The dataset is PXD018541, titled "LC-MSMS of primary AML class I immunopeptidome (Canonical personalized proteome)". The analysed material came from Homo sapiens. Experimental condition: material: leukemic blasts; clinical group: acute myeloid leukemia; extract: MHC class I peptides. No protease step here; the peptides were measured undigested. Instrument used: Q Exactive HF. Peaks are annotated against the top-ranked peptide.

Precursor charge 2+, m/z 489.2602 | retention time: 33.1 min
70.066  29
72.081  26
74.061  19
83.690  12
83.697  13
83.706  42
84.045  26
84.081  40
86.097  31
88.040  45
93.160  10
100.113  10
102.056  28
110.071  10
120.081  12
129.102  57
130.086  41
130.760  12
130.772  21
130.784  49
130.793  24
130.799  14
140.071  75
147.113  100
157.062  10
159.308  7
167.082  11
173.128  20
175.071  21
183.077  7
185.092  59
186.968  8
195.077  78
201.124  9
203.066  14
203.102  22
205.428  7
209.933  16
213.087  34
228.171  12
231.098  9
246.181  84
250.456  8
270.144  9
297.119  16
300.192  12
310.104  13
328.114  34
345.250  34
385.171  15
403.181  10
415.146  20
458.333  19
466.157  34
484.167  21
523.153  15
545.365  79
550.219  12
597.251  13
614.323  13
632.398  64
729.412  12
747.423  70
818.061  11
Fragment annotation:
147.11 y1 +K
246.18 y2 +V
345.25 y3 +V
458.33 y4 +L
545.37 y5 +S
632.40 y6 +S
747.42 y7 +D
231.10 b2 +ET
129.10 y1-H2O
130.09 y1-NH3
228.17 y2-H2O
729.41 y7-H2O
213.09 b2-H2O
328.11 b3-H2O
415.15 b4-H2O
102.06 a1
203.10 a2
157.06 internal SS-H2O
173.13 internal SL-CO
175.07 internal SS
201.12 internal SL
203.07 internal DS
300.19 internal SLV
403.18 internal DSSL
72.08 V immonium
74.06 T immonium
84.05 E-H2O immonium
84.08 K-NH3 immonium
86.10 L/I immonium
88.04 D immonium
Top candidate: ETDSSLVVK
Confidence in the match: firm, 99%
Not ruled out: nothing close
Modified residues: none | Calculated mass: 976.5077 Da | Precursor mass error: -1.9 ppm | Neutral mass: 976.506 Da